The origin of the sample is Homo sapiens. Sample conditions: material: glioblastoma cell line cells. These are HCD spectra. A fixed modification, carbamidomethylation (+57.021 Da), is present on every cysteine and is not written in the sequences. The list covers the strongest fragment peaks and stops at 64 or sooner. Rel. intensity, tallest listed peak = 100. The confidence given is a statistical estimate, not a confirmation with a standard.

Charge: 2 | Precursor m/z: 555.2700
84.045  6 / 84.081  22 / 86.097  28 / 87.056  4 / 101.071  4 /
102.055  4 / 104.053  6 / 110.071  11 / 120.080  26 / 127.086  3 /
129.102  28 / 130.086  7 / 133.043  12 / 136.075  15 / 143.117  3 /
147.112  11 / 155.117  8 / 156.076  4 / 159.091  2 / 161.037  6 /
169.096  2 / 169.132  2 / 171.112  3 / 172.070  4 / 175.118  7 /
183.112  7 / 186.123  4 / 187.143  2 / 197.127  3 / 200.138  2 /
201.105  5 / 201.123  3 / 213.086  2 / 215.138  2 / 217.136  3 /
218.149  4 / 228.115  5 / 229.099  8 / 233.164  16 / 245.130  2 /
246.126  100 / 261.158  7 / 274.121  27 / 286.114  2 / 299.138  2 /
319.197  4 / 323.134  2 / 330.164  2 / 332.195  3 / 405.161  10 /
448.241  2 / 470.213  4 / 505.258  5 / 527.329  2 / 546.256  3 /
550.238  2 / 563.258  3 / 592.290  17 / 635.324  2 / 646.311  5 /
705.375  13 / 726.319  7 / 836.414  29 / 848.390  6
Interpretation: CIMLSGETAK [99%]
Modifications: only the fixed ones | Molecular formula: C45H80N12O16S2 | Share of listed intensity explained: 62% | Bond coverage: 8 of 9 | Order not shown by the fragments: C1-I2
Ion assignments: 147.112: y1; 218.149: y2; 319.197: y3; 448.241: y4; 505.258: y5; 592.290: y6; 705.375: y7; 836.414: y8; 274.121: b2; 405.161: b3; 129.102: y1-18; 130.086: y1-17; 200.138: y2-18; 201.123: y2-17; 133.043: a1; 246.126: a2; 217.136: int(IM-28); 245.130: int(IM); 84.045: imm E-18; 84.081: imm K-17; 86.097: imm L/I; 102.055: imm E; 104.053: imm M